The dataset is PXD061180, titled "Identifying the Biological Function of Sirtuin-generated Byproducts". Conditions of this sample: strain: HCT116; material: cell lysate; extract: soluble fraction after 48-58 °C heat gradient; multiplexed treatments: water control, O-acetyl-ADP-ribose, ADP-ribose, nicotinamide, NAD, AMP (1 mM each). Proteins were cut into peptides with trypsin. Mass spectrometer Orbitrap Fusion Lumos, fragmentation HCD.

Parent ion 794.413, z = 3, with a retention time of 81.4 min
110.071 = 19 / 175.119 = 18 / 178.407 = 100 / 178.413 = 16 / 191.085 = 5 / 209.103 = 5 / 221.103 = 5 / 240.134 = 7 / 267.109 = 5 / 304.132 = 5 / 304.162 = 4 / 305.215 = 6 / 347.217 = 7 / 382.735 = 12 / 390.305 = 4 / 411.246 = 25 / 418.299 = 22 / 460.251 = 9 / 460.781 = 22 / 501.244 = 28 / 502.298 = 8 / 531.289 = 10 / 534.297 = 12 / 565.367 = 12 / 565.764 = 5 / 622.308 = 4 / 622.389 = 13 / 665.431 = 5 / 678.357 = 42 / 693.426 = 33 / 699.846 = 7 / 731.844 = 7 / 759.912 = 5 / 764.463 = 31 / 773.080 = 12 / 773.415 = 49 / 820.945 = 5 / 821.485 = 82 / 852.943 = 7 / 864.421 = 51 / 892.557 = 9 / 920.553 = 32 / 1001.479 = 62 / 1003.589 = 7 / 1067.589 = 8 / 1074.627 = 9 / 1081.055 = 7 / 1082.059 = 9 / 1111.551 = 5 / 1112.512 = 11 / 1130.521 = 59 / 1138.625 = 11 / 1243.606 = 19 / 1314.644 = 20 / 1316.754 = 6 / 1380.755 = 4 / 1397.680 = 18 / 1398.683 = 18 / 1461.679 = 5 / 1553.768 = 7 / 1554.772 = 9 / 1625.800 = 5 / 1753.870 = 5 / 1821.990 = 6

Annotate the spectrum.
- 110.071: H immonium
- 175.119: y1
- 209.103: internal HA
- 267.109: internal EH
- 304.132: internal GVM(ox)
- 304.162: y2
- 305.215: whole tag
- 390.305: a1
- 418.299: b1
- 460.251: y4
- 501.244: y9 2+
- 531.289: y5
- 565.367: b2
- 565.764: y10 2+
- 622.308: y11 2+
- 622.389: b3
- 665.431: a4
- 678.357: y6
- 693.426: b4
- 764.463: b5
- 773.080: prec-CH4SO 3+
- 821.485: b6
- 864.421: y8
- 892.557: a7
- 920.553: b7
- 1001.479: y9
- 1003.589: b8-CH4SO
- 1067.589: b8
- 1074.627: b9-CH4SO
- 1112.512: y10-H2O
- 1130.521: y10
- 1138.625: b9
- 1243.606: y11
- 1314.644: y12
- 1316.754: b11-CH4SO
- 1380.755: b11
- 1397.680: y13-CH4SO
- 1398.683: y13-CH4SO 13C
- 1461.679: y13
- 1553.768: y15-CH4SO
- 1554.772: y15-CH4SO 13C

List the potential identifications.
(tmtpro)-LFGAAGVM(ox)AIEHADFAGVER
Conf.: firm

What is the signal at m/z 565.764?
The peak at m/z 565.764 belongs to y10 2+, i.e. the last 10 residues (EHADFAGVER), charge 2+.

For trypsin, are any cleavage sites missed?
Zero missed sites.

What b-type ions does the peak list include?
b1, b2, b3, b4, b5, b6, b7, b8, b9 and b11.